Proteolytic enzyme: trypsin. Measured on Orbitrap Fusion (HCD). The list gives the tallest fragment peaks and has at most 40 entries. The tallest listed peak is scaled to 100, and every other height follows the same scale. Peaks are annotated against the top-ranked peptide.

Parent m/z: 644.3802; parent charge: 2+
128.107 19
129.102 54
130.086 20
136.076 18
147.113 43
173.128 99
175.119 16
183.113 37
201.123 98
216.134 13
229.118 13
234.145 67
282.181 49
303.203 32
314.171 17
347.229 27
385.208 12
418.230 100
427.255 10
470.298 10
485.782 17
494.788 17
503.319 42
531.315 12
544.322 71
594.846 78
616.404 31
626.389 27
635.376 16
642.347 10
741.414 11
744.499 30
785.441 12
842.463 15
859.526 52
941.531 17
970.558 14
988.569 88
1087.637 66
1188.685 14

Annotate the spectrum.
147.113 = y1+ +K | 234.145 = y2+ +S | 347.229 = y3+ +L | 503.319 = y5+ +GV | 616.404 = y6+ +I | 744.499 = y7+ +K | 859.526 = y8+ +D | 988.569 = y9+ +E | 494.788 = y9++ | 1087.637 = y10+ +V | 544.322 = y10++ | 1188.685 = y11+ +T | 594.846 = y11++ | 201.123 = b2+ +VT | 785.441 = b7+ | 842.463 = b8+ +G | 941.531 = b9+ +V | 129.102 = y1-H2O+ | 130.086 = y1-NH3+ | 216.134 = y2-H2O+ | 970.558 = y9-H2O+ | 485.782 = y9-H2O++ | 183.113 = b2-H2O+ | 282.181 = b3-H2O+ | 173.128 = a2+ | 635.376 = precursor-H2O++ | 229.118 = int. VE

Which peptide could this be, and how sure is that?
VTVEDKIGVLSK
Estimated confidence: 99%
Next best: none

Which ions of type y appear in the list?
y1, y2, y3, y5, y6, y7, y8, y9, y10 and y11.